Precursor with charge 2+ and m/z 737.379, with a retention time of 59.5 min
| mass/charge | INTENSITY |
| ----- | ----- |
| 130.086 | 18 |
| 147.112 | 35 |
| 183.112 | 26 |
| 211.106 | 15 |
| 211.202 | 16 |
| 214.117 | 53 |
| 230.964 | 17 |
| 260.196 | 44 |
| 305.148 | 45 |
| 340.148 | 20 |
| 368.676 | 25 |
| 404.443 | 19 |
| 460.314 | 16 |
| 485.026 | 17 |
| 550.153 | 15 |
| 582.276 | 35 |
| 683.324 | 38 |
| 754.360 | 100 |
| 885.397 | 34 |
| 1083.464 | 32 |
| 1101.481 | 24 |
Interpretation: [Delta:H(2)C(2)]-PSELETAMESLIK
Est. probability: 0.90
PTMs: an acetaldehyde adduct on the N-terminus
Theoretical neutral mass: 1472.7432 Da
Matched intensity: 68%
Cleavages seen: 10 of 12
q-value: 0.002
From protein: Protein S100 (A0AAQ4PH95)
Location: 2-14
Organism: Gasterosteus aculeatus
Measured neutral mass: 1472.743 Da
Order taken from the database: P1-S2, L4-E5
Fragment annotation: 130.09 = y1-NH3, 147.11 = y1, 183.11 = a2, 211.11 = b2, 260.20 = y2, 340.15 = b3, 460.31 = y4, 582.28 = b5, 683.32 = b6, 754.36 = b7, 885.40 = b8, 1083.46 = b10-H2O, 1101.48 = b10

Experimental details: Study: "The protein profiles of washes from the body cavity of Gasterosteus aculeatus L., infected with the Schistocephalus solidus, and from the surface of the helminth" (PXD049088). The study covers Gasterosteus aculeatus and Schistocephalus solidus. Sample details: setting: wild-caught, freshwater lake. Digested with trypsin. Spectra from Q Exactive HF-X.